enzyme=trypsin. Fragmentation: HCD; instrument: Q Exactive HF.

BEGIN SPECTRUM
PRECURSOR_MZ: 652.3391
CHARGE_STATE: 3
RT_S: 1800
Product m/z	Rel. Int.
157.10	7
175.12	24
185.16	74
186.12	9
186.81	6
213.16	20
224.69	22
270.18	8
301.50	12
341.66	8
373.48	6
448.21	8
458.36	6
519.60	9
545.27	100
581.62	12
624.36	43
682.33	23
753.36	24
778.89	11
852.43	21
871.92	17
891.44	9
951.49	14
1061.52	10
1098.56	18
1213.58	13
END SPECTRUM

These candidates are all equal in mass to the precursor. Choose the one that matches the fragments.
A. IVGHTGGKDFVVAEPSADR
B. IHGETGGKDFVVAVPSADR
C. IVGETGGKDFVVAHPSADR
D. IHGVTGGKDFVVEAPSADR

Option C: IVGETGGKDFVVAHPSADR. Matching b and y ions: 6 for A, 3 for B, 14 for C and 3 for D.

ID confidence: 99%
Peak identities:
175.12,y1
448.21,y4
545.27,y5
682.33,y6
341.66,y6^2
753.36,y7
852.43,y8
951.49,y9
1098.56,y10
1213.58,y11
778.89,y15^2
871.92,y17^2
213.16,b2
270.18,b3
185.16,a2
157.10,VG internal
186.12,GK internal